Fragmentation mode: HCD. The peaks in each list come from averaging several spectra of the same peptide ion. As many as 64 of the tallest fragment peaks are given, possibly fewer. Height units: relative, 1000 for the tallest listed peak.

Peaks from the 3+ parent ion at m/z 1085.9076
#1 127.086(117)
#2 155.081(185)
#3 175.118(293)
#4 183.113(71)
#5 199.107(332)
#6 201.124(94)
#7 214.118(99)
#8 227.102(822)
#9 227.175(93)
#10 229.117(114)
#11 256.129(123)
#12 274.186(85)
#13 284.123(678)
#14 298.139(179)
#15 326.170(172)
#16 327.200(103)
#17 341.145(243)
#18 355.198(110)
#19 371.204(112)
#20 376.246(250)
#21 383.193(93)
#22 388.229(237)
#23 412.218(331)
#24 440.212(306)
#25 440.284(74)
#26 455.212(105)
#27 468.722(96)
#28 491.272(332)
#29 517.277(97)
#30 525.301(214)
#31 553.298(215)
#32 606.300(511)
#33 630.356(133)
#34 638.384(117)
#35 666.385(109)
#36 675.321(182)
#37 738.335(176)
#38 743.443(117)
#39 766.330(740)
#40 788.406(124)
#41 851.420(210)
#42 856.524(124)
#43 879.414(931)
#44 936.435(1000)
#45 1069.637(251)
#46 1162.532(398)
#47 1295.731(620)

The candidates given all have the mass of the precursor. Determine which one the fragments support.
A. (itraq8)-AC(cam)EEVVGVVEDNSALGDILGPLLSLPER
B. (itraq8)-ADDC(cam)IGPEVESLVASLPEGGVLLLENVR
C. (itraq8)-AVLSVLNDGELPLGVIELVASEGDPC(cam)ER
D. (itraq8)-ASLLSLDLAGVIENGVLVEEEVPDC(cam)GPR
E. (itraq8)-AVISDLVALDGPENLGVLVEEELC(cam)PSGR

Option B, (itraq8)-ADDC(cam)IGPEVESLVASLPEGGVLLLENVR. b and y ions with a match: 3 for A, 16 for B, 2 for C, 2 for D and 2 for E.

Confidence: 99%
Interpreted peaks:
  175.118 y1
  274.186 y2
  388.229 y3
  517.277 y4
  630.356 y5
  743.443 y6
  856.524 y7
  1069.637 y10
  1295.731 y12
  376.246 b1
  491.272 b2
  606.300 b3
  766.330 b4
  879.414 b5
  936.435 b6
  1162.532 b8
  371.204 y3-17
  738.335 a4
  851.420 a5
  127.086 internal GP-28
  155.081 internal GP
  183.113 internal SL-18
  199.107 internal PE-28
  201.124 internal SL
  214.118 internal NV
  227.102 internal PE
  227.175 internal LL
  229.117 internal EV
  284.123 internal GPE
  326.170 internal PEV
  327.200 internal GGVL
  341.145 internal PEGG
  383.193 internal GPEV
  440.212 internal PEGGV
  455.212 internal PEVE
  553.298 internal PEGGVL